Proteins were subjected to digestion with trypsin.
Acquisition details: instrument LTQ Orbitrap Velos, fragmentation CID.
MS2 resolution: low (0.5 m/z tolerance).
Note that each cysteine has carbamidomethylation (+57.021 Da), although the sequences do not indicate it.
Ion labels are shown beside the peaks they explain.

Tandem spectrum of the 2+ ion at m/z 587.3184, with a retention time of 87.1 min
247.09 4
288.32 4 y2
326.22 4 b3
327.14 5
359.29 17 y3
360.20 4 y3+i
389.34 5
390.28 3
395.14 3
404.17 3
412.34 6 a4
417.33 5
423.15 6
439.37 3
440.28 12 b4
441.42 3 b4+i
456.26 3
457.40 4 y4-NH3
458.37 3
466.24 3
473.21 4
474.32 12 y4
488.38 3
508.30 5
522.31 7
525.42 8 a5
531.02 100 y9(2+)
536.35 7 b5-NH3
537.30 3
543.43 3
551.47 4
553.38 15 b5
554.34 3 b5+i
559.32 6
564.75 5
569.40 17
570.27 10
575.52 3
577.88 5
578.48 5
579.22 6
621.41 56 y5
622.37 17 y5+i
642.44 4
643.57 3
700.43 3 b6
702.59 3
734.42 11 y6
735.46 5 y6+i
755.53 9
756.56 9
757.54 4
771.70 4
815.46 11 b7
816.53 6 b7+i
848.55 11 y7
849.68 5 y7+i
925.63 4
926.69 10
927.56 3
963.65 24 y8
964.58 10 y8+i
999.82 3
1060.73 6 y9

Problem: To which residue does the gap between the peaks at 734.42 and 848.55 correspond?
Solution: The separation is 114.13, consistent with asparagine (N) at residue mass 114.04.

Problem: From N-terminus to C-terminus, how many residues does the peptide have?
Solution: Its length is 10 residues.

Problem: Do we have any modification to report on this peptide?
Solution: The answer is no.

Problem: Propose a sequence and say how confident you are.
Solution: LPDNIFDAIR (prob. 0.99)